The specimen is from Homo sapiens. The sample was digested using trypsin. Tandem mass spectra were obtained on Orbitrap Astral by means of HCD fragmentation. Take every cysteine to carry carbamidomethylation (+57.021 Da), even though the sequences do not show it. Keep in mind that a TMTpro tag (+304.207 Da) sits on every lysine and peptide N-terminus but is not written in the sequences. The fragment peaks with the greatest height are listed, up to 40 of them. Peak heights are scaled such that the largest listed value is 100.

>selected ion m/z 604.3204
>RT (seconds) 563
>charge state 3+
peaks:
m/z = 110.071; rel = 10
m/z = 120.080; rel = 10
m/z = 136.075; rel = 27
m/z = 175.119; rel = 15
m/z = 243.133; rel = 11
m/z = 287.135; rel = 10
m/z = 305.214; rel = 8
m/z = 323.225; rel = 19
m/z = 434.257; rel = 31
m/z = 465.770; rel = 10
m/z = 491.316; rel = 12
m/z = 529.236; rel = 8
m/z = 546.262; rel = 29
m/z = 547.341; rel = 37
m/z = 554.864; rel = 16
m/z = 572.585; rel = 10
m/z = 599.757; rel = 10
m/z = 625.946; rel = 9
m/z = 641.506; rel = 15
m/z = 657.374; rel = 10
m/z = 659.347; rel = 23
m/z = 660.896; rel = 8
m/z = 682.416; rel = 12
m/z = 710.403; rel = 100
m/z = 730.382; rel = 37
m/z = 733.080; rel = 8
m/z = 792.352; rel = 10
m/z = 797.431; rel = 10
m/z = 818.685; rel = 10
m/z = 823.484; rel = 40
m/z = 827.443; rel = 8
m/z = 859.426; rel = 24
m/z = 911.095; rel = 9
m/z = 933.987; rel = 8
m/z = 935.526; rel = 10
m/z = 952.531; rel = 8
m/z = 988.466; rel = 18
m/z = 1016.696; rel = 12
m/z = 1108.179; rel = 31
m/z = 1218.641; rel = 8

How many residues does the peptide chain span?
A total of 12 residues.

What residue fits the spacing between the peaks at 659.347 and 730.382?
Gap: 71.035 | Match: alanine (A) | Residue mass: 71.037

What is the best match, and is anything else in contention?
ELYLEEALQNER (prob. 99%)

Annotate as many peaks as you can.
710.40 is b3; 823.48 is b4; 547.34 is b2; 730.38 is y6; 434.26 is b1; 546.26 is y4; 136.08 is Imm-Y; 859.43 is y7; 659.35 is y5; 988.47 is y8; 175.12 is y1; 243.13 is int LE; 287.14 is y2-NH3; 529.24 is y4-NH3; 952.53 is b5; 305.21 is tag ion